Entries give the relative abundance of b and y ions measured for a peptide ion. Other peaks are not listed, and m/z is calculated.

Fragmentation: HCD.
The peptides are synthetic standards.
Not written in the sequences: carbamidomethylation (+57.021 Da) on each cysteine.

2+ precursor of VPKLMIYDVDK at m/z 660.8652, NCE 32
[
147.113  0.200 = y1
197.128  0.170 = b2
262.140  0.270 = y2
325.223  0.150 = b3
361.208  0.250 = y3
438.307  0.230 = b4
476.235  0.150 = y4
480.765  0.010 = b8²⁺
562.805  0.340 = y9²⁺
569.348  0.090 = b5
611.331  1.000 = y10²⁺
639.298  0.310 = y5
682.432  0.060 = b6
752.383  0.290 = y6
845.495  0.030 = b7
883.423  0.660 = y7
960.522  0.110 = b8
996.507  0.820 = y8
1059.591  0.030 = b9
1124.602  0.360 = y9
1174.618  0.030 = b10
1221.655  0.100 = y10
]

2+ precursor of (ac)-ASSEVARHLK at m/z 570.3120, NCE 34
[
147.113  1.000 = y1
201.087  0.250 = b2
260.197  0.320 = y2
372.188  0.220 = b7²⁺
417.162  0.220 = b4
440.717  0.540 = b8²⁺
470.272  0.420 = y8²⁺
513.788  0.770 = y9²⁺
624.394  0.720 = y5
723.462  0.520 = y6
743.368  0.710 = b7
852.505  0.560 = y7
880.427  0.780 = b8
939.537  0.440 = y8
993.511  0.370 = b9
1026.569  0.450 = y9
]

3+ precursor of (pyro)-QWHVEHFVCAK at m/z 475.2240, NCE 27
[
147.113  0.284 = y1
218.150  0.105 = y2
298.119  0.053 = b2
312.662  0.158 = y5²⁺
378.181  0.400 = y3
381.192  0.410 = y6²⁺
400.677  0.632 = b6²⁺
435.178  0.568 = b3
445.713  0.263 = y7²⁺
474.212  0.358 = b7²⁺
477.249  0.632 = y4
495.247  1.000 = y8²⁺
523.746  0.200 = b8²⁺
534.246  0.189 = b4
563.777  0.463 = y9²⁺
603.761  0.316 = b9²⁺
624.317  0.789 = y5
639.280  0.074 = b10²⁺
663.289  0.232 = b5
761.376  0.116 = y6
800.347  0.316 = b6
890.419  0.042 = y7
947.416  0.053 = b7
989.487  0.042 = y8
1046.484  0.084 = b8
]

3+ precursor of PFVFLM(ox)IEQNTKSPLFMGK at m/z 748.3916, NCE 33
[
147.113  0.130 = y1
204.134  0.300 = y2
245.128  1.000 = b2
335.175  0.250 = y3
344.197  0.440 = b3
482.243  0.160 = y4
491.265  0.120 = b4
561.802  0.010 = y10²⁺
595.327  0.010 = y5
604.349  0.060 = b5
625.832  0.020 = y11²⁺
690.353  0.070 = y12²⁺
692.380  0.280 = y6
746.895  0.100 = y13²⁺
751.385  0.090 = b6
779.412  0.280 = y7
820.413  0.170 = y14²⁺
864.469  0.050 = b7
876.955  0.130 = y15²⁺
881.466  0.020 = b15²⁺
907.507  0.100 = y8
950.489  0.210 = y16²⁺
993.511  0.040 = b8
1000.023  0.140 = y17²⁺
1008.555  0.120 = y9
1073.557  0.050 = y18²⁺
1122.598  0.110 = y10
1235.613  0.020 = b10
1250.656  0.060 = y11
1379.699  0.090 = y12
1492.783  0.040 = y13
]

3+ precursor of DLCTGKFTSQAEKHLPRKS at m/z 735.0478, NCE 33
[
106.050  0.069 = y1
229.118  0.414 = b2
234.145  0.138 = y2
369.224  0.310 = y6²⁺
389.149  0.241 = b3
433.272  0.172 = y7²⁺
487.299  1.000 = y4
533.312  0.103 = y9²⁺
600.383  0.517 = y5
640.857  0.103 = y11²⁺
691.381  0.241 = y12²⁺
737.442  0.896 = y6
764.915  0.552 = y13²⁺
828.963  0.207 = y14²⁺
857.473  0.724 = y15²⁺
858.922  0.138 = b15²⁺
865.537  0.241 = y7
907.997  0.655 = y16²⁺
988.013  0.448 = y17²⁺
994.579  0.103 = y8
1065.616  0.138 = y9
1280.707  0.069 = y11
]

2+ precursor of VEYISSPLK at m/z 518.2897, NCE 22
[
147.113  0.020 = y1
229.118  1.000 = b2
357.250  0.030 = y3
392.182  0.180 = b3
404.234  0.120 = y7²⁺
444.282  0.060 = y4
468.755  0.020 = y8²⁺
505.266  0.040 = b4
531.314  0.260 = y5
592.298  0.010 = b5
644.398  0.180 = y6
807.461  0.760 = y7
936.504  0.080 = y8
]

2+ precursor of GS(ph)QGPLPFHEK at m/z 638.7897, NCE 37
[
147.113  0.050 = y1
276.155  0.110 = y2
329.171  0.040 = y5²⁺
413.214  0.390 = y3
560.283  0.110 = y4
657.336  1.000 = y5
770.420  0.080 = y6
867.472  0.270 = y7
924.494  0.350 = y8
]

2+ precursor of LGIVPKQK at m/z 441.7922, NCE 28
[
147.113  0.070 = y1
171.113  0.120 = b2
250.663  0.020 = y4²⁺
275.171  0.060 = y2
284.197  0.320 = b3
300.197  0.040 = y5²⁺
356.739  0.070 = y6²⁺
383.265  0.040 = b4
385.250  0.200 = y7²⁺
403.266  0.040 = y3
500.319  1.000 = y4
599.388  0.390 = y5
712.472  0.110 = y6
736.472  0.030 = b7
769.493  0.400 = y7
]

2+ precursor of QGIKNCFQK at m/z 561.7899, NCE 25
[
147.113  1.000 = y1
186.087  0.250 = b2
275.171  0.310 = y2
299.171  0.490 = b3
412.708  0.250 = y6²⁺
422.240  0.170 = y3
424.708  0.110 = b7²⁺
469.250  0.260 = y7²⁺
488.737  0.460 = b8²⁺
497.761  0.400 = y8²⁺
582.270  0.210 = y4
696.313  0.880 = y5
701.340  0.070 = b6
824.408  0.770 = y6
848.408  0.250 = b7
937.492  0.210 = y7
976.467  0.310 = b8
994.514  0.170 = y8
]